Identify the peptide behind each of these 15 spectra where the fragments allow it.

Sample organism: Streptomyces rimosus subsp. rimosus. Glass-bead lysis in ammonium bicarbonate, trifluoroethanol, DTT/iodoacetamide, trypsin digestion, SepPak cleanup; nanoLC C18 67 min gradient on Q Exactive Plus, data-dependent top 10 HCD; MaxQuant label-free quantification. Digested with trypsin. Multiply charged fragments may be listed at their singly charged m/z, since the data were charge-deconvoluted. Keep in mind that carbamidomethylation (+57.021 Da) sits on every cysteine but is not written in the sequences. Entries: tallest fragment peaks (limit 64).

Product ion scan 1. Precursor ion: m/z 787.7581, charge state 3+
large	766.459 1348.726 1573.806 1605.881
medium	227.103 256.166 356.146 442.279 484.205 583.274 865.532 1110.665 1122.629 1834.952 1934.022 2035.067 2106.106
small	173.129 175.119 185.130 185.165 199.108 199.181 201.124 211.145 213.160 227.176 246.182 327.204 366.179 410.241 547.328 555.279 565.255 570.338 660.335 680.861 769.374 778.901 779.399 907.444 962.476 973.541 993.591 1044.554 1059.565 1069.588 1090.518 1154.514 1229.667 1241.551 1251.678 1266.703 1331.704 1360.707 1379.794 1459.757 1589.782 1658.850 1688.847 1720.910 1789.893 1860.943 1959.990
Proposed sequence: AALATVNDPEIHRPITDLGMVK
Confidence in the match: 0.99
Competing matches: nothing close
What each peak is: y14 = 1605.881, y18 = 2035.067, y16 = 1834.952, y19 = 2106.106, b3 = 256.166, y17 = 1934.022, y5 = 547.328, y15 = 1720.910, y9 = 973.541, y12 = 1379.794, y19-H2O^2+ = 1044.554, y2 = 246.182, b4 = 327.204, b5-H2O = 410.241, y11 = 1266.703

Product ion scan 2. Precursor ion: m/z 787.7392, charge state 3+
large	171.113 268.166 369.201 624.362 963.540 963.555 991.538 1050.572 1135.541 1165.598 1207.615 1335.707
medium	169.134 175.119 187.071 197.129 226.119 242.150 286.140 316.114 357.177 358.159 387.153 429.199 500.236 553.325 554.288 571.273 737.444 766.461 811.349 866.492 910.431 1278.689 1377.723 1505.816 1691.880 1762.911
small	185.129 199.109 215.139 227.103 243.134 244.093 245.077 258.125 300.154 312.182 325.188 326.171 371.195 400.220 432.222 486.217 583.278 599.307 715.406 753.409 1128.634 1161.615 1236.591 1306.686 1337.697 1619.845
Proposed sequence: AVADELAADGLGLDSPELAAIGHR
Confidence in the match: 0.99
Competing matches: nothing close
What each peak is: y9 = 963.540, y13 = 1335.707, y10 = 1050.572, y11 = 1165.598, b2 = 171.113, y3 = 369.201, y6 = 624.362, y1 = 175.119, y7 = 737.444, y5 = 553.325, internal ADE = 316.114, y17 = 1691.880, y18 = 1762.911, y12 = 1278.689, internal ADEL = 429.199, internal AD = 187.071, b4 = 357.177, internal VAD = 286.140, internal DEL = 358.159, y8 = 866.492, b3 = 242.150, y15 = 1505.816, internal PE = 227.103, b5 = 486.217, b6 = 599.307, internal DE = 245.077, internal EL = 243.134, y2 = 312.182, internal ADG = 244.093, internal LAAD = 371.195, internal PE-CO = 199.109, internal LA = 185.129, y15^2+ = 753.409, internal EL-CO = 215.139

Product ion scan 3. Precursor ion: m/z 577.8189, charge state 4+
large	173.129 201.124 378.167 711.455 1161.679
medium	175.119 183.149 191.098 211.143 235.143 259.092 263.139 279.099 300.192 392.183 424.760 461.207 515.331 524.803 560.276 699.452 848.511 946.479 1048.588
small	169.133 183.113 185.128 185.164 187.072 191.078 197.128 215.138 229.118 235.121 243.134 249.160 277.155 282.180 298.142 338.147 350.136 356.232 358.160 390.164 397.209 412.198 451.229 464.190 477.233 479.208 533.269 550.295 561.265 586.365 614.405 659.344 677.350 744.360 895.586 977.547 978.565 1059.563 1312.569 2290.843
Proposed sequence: TVVYDVLEEVIAEHPVLLNR
Confidence in the match: 0.99
Competing matches: nothing close
What each peak is: y6 = 711.455, b2 = 201.124, a2 = 173.129, internal VYD = 378.167, y10 = 1161.679, b3 = 300.192, y7 = 848.511, y9 = 1048.588, y9^2+ = 524.803, internal VY-CO = 235.143, b5-H2O = 560.276, y4 = 515.331, internal VY = 263.139, internal EE = 259.092, y7^2+ = 424.760, y1 = 175.119, internal YD = 279.099, internal PV-CO = 169.133, internal AEH = 338.147, internal IA = 185.128, internal EV = 229.118, b2-H2O = 183.113, b3-H2O = 282.180, internal VVYD = 477.233, internal EEV = 358.160, b6-H2O = 659.344, internal LE = 243.134, internal PV = 197.128, internal LE-CO = 215.138, internal IAEH = 451.229, y6^2+ = 356.232, y5 = 614.405, internal HP = 235.121, y8 = 977.547, b6 = 677.350

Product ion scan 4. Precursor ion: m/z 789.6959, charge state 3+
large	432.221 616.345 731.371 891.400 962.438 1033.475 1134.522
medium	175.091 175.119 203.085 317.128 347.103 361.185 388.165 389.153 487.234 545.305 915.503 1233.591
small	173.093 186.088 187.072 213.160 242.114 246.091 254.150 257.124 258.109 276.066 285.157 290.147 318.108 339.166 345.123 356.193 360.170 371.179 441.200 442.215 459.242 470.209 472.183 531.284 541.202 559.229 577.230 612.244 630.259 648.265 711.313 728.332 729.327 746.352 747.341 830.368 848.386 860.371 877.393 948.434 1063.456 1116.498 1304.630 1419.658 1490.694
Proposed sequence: AMNAVSTAMADAVTAACDALAADR
Confidence in the match: 0.99
Competing matches: nothing close
What each peak is: y11 = 1134.522, y9 = 962.438, y8 = 891.400, y10 = 1033.475, y6 = 616.345, y7 = 731.371, y4 = 432.221, b4 = 388.165, y1 = 175.119, b3 = 317.128, y5 = 545.305, y12 = 1233.591, b5 = 487.234, y3 = 361.185, b2 = 203.085, a2 = 175.091, internal AMAD = 389.153, internal ACD = 347.103, y14 = 1419.658, y2 = 290.147, b8-NH3 = 729.327, y13 = 1304.630, internal TA = 173.093, internal NAV = 285.157, internal NA = 186.088, b8 = 746.352, a5 = 459.242, b11 = 1063.456, b5-NH3 = 470.209, y15 = 1490.694, b9 = 877.393, a4 = 360.170, internal ADA = 258.109, b9-NH3 = 860.371, internal AD = 187.072, internal CD = 276.066, b10 = 948.434, internal MN = 246.091

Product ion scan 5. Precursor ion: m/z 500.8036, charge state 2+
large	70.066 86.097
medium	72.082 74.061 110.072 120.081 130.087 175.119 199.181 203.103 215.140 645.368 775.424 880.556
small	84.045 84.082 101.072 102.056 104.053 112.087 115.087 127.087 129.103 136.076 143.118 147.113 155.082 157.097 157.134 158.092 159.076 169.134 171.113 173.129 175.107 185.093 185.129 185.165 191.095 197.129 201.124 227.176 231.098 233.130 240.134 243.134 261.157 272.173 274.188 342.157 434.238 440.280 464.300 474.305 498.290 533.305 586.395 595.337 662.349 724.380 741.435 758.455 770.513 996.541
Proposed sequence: TEAILLVGGK
Confidence in the match: 0.90
Competing matches: nothing close
What each peak is: Imm-L/I = 86.097, Imm-V = 72.082, a1 = 74.061, a2 = 203.103, y1-NH3 = 130.087, Imm-E = 102.056, y1 = 147.113, y1-H2O = 129.103, b2 = 231.098, Imm-K-NH3 = 84.082, Imm-E-H2O = 84.045, y3 = 261.157, y6 = 586.395, y8 = 770.513

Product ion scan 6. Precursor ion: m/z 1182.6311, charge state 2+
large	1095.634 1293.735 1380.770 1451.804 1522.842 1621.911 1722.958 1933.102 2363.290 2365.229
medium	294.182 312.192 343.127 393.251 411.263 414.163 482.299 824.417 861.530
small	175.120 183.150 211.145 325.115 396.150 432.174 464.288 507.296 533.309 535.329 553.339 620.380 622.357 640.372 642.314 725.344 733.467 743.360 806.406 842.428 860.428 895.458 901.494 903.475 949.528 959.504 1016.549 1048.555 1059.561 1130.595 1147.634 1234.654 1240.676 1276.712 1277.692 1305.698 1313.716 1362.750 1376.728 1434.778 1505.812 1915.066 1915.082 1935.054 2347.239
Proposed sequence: ADSSAPLTVAASPTPHGAILNFVK
Confidence in the match: 0.98
Competing matches: nothing close
What each peak is: y15 = 1522.842, y12 = 1293.735, y13 = 1380.770, y19 = 1933.102, y14 = 1451.804, y10 = 1095.634, y16 = 1621.911, y17 = 1722.958, internal PLT-H2O = 294.182, internal PLT = 312.192, y8 = 861.530, y3 = 393.251, internal PLTVA = 482.299, b5-H2O = 414.163, b9-H2O = 824.417, b4-H2O = 343.127, internal PLTV = 411.263, b5 = 432.174, y4 = 507.296, b8-H2O = 725.344, internal PL = 211.145, y15-NH3 = 1505.812, internal PLTVAA = 553.339, y19-H2O = 1915.082, y5 = 620.380, b10-H2O = 895.458, internal PL-CO = 183.150, y13-H2O = 1362.750, b8 = 743.360, b7 = 642.314, y6 = 733.467, y14-NH3 = 1434.778, y12-NH3 = 1276.712, b9 = 842.428

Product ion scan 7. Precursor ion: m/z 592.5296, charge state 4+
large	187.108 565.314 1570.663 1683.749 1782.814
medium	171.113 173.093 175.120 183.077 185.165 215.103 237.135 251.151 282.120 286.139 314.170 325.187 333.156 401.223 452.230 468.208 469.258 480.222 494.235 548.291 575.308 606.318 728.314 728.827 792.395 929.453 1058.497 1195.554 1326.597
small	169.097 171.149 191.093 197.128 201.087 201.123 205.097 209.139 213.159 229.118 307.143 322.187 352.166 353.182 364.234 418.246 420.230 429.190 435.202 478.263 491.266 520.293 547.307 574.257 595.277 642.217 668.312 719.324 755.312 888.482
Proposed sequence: EAGLDVVLDEMHEHWHFFR
Confidence in the match: 0.99
Competing matches: nothing close
What each peak is: y12 = 1683.749, y11 = 1570.663, y13 = 1782.814, internal DV-CO = 187.108, y8 = 1195.554, y6 = 929.453, y3-NH3 = 452.230, y9 = 1326.597, internal GLD = 286.139, y4 = 606.318, internal DV = 215.103, y5 = 792.395, y7 = 1058.497, y1 = 175.120, b2-H2O = 183.077, internal GL = 171.113, a2 = 173.093, b5-H2O = 468.208, y3 = 469.258, internal VL-CO = 185.165, internal DVV = 314.170, internal LD = 229.118, y10-H2O^2+ = 719.324, y2 = 322.187, b4-H2O = 353.182, internal LD-CO = 201.123, internal VL = 213.159, b2 = 201.087

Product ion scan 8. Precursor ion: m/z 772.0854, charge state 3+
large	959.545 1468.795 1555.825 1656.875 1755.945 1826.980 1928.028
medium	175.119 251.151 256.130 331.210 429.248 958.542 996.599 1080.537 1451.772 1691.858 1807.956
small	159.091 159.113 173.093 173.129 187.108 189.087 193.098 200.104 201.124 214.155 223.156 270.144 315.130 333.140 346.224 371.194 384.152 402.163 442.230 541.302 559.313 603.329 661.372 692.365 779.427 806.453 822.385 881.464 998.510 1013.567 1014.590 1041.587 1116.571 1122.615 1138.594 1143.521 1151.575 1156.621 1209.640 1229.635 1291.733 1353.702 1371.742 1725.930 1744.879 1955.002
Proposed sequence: VSSLTAVTSPPYDVVVRPDGVR
Confidence in the match: 0.99
Competing matches: nothing close
What each peak is: y15 = 1656.875, y13 = 1468.795, y16 = 1755.945, y17 = 1826.980, y18 = 1928.028, y14 = 1555.825, y3 = 331.210, y13-NH3 = 1451.772, y9 = 996.599, y1 = 175.119, b3-H2O = 256.130, b6-H2O = 541.302, b2 = 187.108, internal SL = 201.124, b6 = 559.313, y12 = 1371.742, a2 = 159.113, internal TS = 189.087, internal SL-CO = 173.129, internal TA = 173.093

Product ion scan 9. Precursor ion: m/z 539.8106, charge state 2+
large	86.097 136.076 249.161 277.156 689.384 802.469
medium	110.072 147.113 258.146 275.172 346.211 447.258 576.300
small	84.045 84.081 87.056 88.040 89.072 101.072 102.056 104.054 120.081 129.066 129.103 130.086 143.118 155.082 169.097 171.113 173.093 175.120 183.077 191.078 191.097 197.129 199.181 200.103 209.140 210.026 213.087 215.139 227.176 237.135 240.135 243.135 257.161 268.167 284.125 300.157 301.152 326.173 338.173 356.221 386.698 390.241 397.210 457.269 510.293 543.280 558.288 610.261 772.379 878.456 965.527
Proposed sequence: LYLIETAQK
Confidence in the match: 0.99
Competing matches: nothing close
What each peak is: Imm-L/I = 86.097, a2 = 249.161, Imm-Y = 136.076, b2 = 277.156, y7 = 802.469, y6 = 689.384, y5 = 576.300, y4 = 447.258, y2 = 275.172, y2-NH3 = 258.146, y3 = 346.211, y1 = 147.113, internal LI-CO = 199.181, y1-H2O = 129.103, y5-H2O = 558.288, internal AQ = 200.103, y8 = 965.527, Imm-Q = 101.072, y2-H2O = 257.161, internal TAQ = 301.152, b3 = 390.241, Imm-K-NH3 = 84.081, internal LI = 227.176, y1-NH3 = 130.086, internal IE-CO = 215.139, internal TA-H2O = 155.082, internal LIET = 457.269, internal TA = 173.093, Imm-E-H2O = 84.045, internal IE = 243.135, internal LIE = 356.221, Imm-E = 102.056

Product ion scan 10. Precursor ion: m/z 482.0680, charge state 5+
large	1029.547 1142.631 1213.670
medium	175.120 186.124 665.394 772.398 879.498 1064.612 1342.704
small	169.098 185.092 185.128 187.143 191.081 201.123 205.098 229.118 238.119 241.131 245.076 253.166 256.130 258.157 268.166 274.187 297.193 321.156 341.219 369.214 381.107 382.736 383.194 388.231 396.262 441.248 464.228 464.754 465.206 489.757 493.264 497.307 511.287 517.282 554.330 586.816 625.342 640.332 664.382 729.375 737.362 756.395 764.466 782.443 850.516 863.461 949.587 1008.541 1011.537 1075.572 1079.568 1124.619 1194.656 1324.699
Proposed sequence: GKPSALKPAVDEALTRPGTENVR
Confidence in the match: 0.99
Competing matches: nothing close
What each peak is: y10 = 1142.631, y9 = 1029.547, y11 = 1213.670, y7 = 772.398, b2 = 186.124, y1 = 175.120, y12 = 1342.704, b7-NH3 = 665.394, b11 = 1064.612, y10-H2O = 1124.619, b9 = 850.516, b2-NH3 = 169.098, y9-H2O = 1011.537, internal PSAL = 369.214, y12-H2O = 1324.699, internal PSA = 256.130, b6 = 554.330, y8^2+ = 464.754, y3 = 388.231, b5 = 441.248, internal AL = 185.128, b10 = 949.587, internal DE = 245.076, internal PSALK = 497.307, internal PAVD = 383.194, internal PSA-H2O = 238.119, internal TR = 258.157, y13^2+ = 729.375, internal PAV = 268.166, internal KPA = 297.193, internal PS = 185.092, y2 = 274.187, internal KPAV = 396.262

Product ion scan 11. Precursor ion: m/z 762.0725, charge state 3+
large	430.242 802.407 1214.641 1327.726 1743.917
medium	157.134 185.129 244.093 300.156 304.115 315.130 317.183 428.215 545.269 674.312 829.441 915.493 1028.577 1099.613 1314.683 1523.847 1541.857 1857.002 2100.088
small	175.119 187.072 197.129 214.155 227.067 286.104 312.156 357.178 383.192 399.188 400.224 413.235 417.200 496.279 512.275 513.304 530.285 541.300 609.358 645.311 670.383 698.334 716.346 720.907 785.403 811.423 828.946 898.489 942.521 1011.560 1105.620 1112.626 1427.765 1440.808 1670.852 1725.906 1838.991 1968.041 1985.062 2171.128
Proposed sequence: IADQISDTILDALLKEDPASR
Confidence in the match: 0.99
Competing matches: nothing close
What each peak is: y4 = 430.242, y16 = 1743.917, y12 = 1327.726, y11 = 1214.641, y7 = 802.407, y10 = 1099.613, y8 = 915.493, y17 = 1857.002, internal DQ = 244.093, b2 = 185.129, b4 = 428.215, a2 = 157.134, y6 = 674.312, y9 = 1028.577, y14 = 1541.857, internal ADQ = 315.130, y14-H2O = 1523.847, b3 = 300.156, y19 = 2100.088, internal SDT = 304.115, y5 = 545.269, y15^2+ isotope = 829.441, y18-NH3 = 1968.041, internal ISDT = 417.200, y20 = 2171.128, y16-H2O = 1725.906, y15^2+ = 828.946, y13 = 1440.808, internal DQI = 357.178, y1 = 175.119, internal SDT-H2O = 286.104, y18 = 1985.062, a5 = 513.304, y13^2+ = 720.907, b5 = 541.300, internal AD = 187.072, y17-H2O = 1838.991

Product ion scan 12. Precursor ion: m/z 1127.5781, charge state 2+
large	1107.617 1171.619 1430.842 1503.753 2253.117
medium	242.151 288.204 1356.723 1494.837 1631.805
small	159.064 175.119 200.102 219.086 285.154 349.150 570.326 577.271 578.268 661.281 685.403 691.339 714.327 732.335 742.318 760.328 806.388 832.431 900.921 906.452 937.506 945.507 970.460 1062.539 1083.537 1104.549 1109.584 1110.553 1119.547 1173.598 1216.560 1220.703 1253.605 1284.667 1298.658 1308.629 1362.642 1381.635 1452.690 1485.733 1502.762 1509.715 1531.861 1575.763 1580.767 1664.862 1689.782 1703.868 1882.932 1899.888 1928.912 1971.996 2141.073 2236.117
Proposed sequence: VAAAGCETPIIPEIM(+15.99)PVTNVR
Confidence in the match: 0.90
Competing matches: nothing close
What each peak is: y10 = 1171.619, y13-CH4SO = 1430.842, y10-CH4SO = 1107.617, y13 = 1494.837, b3 = 242.151, y1 = 175.119, y6 = 685.403, b8-H2O = 742.318, y7 = 832.431, b8 = 760.328, y11-CH4SO = 1220.703, y8 = 945.507, y5-H2O = 570.326, internal AAG = 200.102, b10 = 970.460, a8 = 732.335, b11 = 1083.537

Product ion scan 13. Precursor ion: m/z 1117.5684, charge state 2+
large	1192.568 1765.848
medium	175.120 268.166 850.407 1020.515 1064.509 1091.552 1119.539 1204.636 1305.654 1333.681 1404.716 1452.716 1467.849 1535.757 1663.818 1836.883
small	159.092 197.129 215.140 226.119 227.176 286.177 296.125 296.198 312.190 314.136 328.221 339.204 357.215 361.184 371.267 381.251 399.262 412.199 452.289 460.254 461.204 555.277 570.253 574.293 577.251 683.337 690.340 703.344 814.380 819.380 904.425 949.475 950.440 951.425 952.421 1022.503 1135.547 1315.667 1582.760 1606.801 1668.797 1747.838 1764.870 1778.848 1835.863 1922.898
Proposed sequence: ATILAPSEFIGAIMELCQNR
Confidence in the match: 0.90
Competing matches: nothing close
What each peak is: b3-H2O = 268.166, y1 = 175.120, b3 = 286.177, b4 = 399.262, y5 = 690.340, y6 = 819.380, b5-H2O = 452.289, y4 = 577.251, y15-NH3 = 1747.838, y15 = 1764.870, b4-H2O = 381.251, y16 = 1835.863, a4 = 371.267

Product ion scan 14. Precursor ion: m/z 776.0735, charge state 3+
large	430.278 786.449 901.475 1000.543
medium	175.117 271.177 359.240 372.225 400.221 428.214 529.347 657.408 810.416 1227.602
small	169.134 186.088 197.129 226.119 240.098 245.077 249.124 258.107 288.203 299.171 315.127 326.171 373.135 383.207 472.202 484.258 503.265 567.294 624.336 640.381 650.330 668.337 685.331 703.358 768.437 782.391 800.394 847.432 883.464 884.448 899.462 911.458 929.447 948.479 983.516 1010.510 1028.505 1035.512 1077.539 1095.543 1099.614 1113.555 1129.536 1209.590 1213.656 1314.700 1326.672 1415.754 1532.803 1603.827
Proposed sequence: GAGIEPVWTTTNVVDEQVAAIR
Confidence in the match: 0.99
Competing matches: nothing close
What each peak is: y8 = 901.475, y9 = 1000.543, y4 = 430.278, y7 = 786.449, y5 = 529.347, y6 = 657.408, y2-NH3 = 271.177, y3 = 359.240, y1 = 175.117, b12 = 1227.602, a5 = 400.221, b5 = 428.214, b8 = 810.416, b7 = 624.336, y10 = 1099.614, y11 = 1213.656, b9 = 911.458, y7-H2O = 768.437, b13 = 1326.672, b12-H2O = 1209.590, internal PVWT = 484.258, y2 = 288.203, internal PVW = 383.207, b11 = 1113.555, b4 = 299.171, y8-NH3 = 884.448, y12 = 1314.700, internal EQ = 258.107, b11-H2O = 1095.543, internal PV = 197.129, b3 = 186.088, internal DE = 245.077, internal VDEQ = 472.202, y13 = 1415.754, y9-NH3 = 983.516, internal EQ-H2O = 240.098, internal PV-CO = 169.134, internal DEQ = 373.135, y6-NH3 = 640.381, internal EPV = 326.171, y8-H2O = 883.464

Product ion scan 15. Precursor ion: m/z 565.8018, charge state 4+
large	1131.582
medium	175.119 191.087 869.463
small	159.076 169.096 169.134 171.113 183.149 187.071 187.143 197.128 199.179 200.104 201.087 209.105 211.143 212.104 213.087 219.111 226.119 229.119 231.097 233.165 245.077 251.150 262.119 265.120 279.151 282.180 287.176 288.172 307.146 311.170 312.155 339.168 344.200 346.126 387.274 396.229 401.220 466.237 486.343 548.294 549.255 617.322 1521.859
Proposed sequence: GESLKDTALTLEAMGADAVVIR
Confidence in the match: 0.60
Competing matches: none of these, probability 0.40
What each peak is: y11 = 1131.582, y1 = 175.119, internal AV = 171.113, y4 = 486.343, a2 = 159.076, y3 = 387.274, b6-NH3^2+ = 307.146, internal EA = 201.087, b2 = 187.071